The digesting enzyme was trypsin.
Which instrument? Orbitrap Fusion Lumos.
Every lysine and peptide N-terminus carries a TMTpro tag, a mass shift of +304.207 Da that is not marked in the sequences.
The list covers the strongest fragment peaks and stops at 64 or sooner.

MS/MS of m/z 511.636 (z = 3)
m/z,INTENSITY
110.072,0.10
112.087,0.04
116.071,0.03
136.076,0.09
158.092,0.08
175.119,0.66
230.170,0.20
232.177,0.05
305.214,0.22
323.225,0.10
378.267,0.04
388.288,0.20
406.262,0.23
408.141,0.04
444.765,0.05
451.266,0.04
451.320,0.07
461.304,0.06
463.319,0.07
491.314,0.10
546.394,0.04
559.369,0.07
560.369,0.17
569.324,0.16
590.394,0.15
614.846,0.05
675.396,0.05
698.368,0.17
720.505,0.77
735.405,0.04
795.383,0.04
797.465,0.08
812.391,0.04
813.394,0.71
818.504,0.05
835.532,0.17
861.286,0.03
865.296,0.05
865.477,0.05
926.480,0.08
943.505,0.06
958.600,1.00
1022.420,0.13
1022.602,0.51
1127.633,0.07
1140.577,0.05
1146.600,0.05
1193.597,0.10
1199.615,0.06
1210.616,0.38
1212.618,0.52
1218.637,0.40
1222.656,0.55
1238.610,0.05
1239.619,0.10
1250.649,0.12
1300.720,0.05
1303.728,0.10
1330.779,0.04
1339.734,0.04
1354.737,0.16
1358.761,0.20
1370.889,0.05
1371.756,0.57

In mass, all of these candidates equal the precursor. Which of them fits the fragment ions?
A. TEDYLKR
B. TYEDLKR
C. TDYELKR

TYEDLKR, listed as B.

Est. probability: 99%
Peak identities:
175.119 y1
720.505 y3
835.532 y4
1127.633 y6
406.262 b1
569.324 b2
698.368 b3
813.394 b4
926.480 b5
158.092 y1-NH3
590.394 y2-NH3
818.504 y4-NH3
795.383 b4-H2O
378.267 a1
408.141 internal YED
112.087 Imm-R-NH3
136.076 Imm-Y
305.214 whole tag